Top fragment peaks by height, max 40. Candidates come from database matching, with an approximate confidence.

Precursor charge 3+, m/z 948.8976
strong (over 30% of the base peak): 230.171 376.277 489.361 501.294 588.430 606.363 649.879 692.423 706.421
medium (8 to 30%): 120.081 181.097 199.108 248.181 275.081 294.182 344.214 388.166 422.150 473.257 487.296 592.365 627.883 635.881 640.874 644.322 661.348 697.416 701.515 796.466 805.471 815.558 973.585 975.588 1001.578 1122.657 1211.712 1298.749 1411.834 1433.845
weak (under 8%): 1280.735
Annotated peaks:
120.081	imm. F
181.097	internal PT-H2O
199.108	internal PT
230.171	intact tag
275.081	internal C(cam)N
344.214	b1+
376.277	y1+
388.166	internal C(cam)NI
422.150	internal FC(cam)N
473.257	b2+
489.361	y2+
501.294	b5++
588.430	y3+
606.363	b7++
640.874	b8-H2O++
644.322	b4+
649.879	b8++
697.416	b9-H2O++
701.515	y4+
706.421	b9++
796.466	b11-H2O++
805.471	b11++
815.558	y5+
973.585	a5+
975.588	y6+
1001.578	b5+
1122.657	y7+
1211.712	b7+
1280.735	b8-H2O+
1298.749	b8+
1411.834	b9+
1433.845	y10+
Interpretation: (tmt)-NEGNK(tmt)PLSLPTIFC(cam)NIVLK(tmt) [99%]
Mods: a TMT 6/10/11-plex tag on the N-terminus, a TMT 6/10/11-plex tag on K5, carbamidomethylation on C14 and a TMT 6/10/11-plex tag on K19
Elemental formula: C121[13C]12H221N28[15N]3O34S
Calculated mass: 2843.6552 Da
Bond coverage: 15 of 18
Protein match: 1-phosphatidylinositol 4,5-bisphosphate phosphodiesterase (Plcb4, Q91UZ1)
Organism: Mus musculus
Order not shown by the fragments: G3-N4, P6-L7, P10-T11

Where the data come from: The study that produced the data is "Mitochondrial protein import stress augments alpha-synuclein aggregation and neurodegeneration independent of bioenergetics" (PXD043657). The sample is from Mus musculus. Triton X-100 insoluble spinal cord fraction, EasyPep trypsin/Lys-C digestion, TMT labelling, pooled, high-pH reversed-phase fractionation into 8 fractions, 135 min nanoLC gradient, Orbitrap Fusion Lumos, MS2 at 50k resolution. Sample conditions: material: spinal cord, Triton X-100 insoluble fraction; extract: 0.5% Triton X-100 insoluble fraction. For digestion, trypsin was used. What were the spectra measured on? Orbitrap Fusion Lumos.